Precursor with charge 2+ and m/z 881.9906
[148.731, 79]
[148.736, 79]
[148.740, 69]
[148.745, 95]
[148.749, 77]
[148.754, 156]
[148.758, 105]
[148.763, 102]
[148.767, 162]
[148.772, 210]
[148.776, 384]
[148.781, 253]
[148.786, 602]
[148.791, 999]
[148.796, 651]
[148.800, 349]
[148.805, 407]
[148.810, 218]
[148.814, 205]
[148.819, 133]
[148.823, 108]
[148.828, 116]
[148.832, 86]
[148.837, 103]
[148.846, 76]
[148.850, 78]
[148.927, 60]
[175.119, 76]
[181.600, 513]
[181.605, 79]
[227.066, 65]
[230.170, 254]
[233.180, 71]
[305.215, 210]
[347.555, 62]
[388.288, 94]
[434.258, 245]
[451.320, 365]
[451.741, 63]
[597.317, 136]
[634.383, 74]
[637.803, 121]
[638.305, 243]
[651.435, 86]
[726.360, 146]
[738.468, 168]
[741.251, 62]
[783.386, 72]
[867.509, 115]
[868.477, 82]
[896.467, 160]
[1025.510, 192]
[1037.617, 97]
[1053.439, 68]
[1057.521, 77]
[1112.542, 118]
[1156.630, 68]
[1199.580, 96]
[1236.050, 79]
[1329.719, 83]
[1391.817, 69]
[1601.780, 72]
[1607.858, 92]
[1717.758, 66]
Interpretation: [+304.2071]-EYEGLESSLK[+304.2071]
Reliability: 99%
Modified residues: a TMTpro tag on the N-terminus and a TMTpro tag on K10; Intensity explained: 22%; Bond coverage: 9 of 9; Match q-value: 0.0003; Neutral mass: 1761.967 Da; Order taken from the database: none
Peak annotations: y1 = 451.320, y3 = 651.435, y4 = 738.468, y5 = 867.509, y7 = 1037.617, y9 = 1329.719, b1 = 434.258, b2 = 597.317, b3 = 726.360, b4 = 783.386, b5 = 896.467, b6 = 1025.510, b7 = 1112.542, b8 = 1199.580, a5 = 868.477, cleaved tag = 305.215

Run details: The specimen is from Mus musculus. Sample details: material: liver; mixed channels: liver from 8 mouse strains (129S1/SvImJ, A/J, C57BL/6J, CAST/EiJ, NOD/ShiLtJ, NZO/HlLtJ, PWK/PhJ, WSB/EiJ). Digestion protease: trypsin. Fragmentation was carried out by HCD, with Orbitrap Eclipse as the instrument.